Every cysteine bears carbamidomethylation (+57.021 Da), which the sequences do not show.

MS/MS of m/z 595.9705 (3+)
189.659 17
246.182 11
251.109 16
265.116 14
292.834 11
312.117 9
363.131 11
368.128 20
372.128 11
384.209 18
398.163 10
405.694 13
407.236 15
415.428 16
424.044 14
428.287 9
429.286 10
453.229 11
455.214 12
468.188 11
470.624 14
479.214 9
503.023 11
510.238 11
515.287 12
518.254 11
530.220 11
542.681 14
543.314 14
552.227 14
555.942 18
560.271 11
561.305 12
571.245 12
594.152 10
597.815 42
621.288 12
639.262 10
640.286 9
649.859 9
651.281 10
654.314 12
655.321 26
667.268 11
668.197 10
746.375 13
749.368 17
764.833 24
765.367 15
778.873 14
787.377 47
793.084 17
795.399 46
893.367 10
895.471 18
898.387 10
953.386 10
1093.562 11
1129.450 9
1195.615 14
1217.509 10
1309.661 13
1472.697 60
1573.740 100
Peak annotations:
  428.29 y4
  543.31 y5 +D
  795.40 y7 +HD
  1093.56 y10 +AQV
  597.82 y11^2 +T
  655.32 y12^2 +D
  1472.70 y13 +Y
  1573.74 y14 +T
  787.38 y14^2
  778.87 y14-NH3^2
  746.38 b7-H2O
  479.21 int(VTYD)
Top candidate: LVTYDTAQVHDDAPLK
Est. probability: 99%
Could also be: -
Modified residues: none | Calculated mass: 1784.8945 Da | Mass error: -2.7 ppm | Explained intensity: 37% | Bonds covered: 8 of 15 | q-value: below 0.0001 | Order not fixed by the main ion series: L1-V2, A7-V9, H10-D11, A13-K16

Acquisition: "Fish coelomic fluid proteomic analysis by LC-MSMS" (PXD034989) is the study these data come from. Protease for the digest: trypsin. The peptides were measured on timsTOF Pro.